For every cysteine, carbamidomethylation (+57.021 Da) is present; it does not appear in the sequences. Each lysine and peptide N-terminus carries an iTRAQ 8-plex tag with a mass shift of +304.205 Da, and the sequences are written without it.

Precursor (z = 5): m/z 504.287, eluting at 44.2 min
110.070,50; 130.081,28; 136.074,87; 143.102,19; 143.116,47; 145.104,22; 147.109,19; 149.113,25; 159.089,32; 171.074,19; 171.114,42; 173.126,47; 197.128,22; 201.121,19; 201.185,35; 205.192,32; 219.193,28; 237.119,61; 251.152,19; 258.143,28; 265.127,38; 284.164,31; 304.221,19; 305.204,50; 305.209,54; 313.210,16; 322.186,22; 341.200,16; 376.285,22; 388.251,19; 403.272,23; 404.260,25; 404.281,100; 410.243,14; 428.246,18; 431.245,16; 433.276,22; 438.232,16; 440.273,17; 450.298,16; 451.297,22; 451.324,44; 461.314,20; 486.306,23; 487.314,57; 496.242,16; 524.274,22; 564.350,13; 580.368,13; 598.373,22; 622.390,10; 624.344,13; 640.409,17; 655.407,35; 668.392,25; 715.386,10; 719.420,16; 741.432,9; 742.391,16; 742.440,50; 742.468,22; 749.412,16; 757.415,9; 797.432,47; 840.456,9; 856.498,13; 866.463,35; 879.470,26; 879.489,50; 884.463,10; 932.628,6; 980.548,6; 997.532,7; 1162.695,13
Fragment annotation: Imm-H 110.070, Imm-Y 136.074, internal SGI 258.143, internal AIH 322.186, a1+ 376.285, b1+ 404.281, y5-H2O++ 431.245, y1+ 451.324, b2-H2O+ 487.314, y3+ 655.407, b3+ 668.392, y4+ 742.440, b4+ 797.432, b5-H2O+ 866.463, y5+ 879.489, b5+ 884.463, b6+ 997.532, y8+ 1162.695
Potential peptides: {"VTYESLTSGIVAIHSGFK": "99%"}
Modifications: only the fixed ones
Formula: C101[13C]14H185N27[15N]2O33
Share of listed intensity explained: 36%
Protein's organism: Felis catus

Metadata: Taxonomy: Felis catus. Sample details: time: 7 days post-infection. The peptides result from digestion with trypsin. Instrument used: TripleTOF 5600.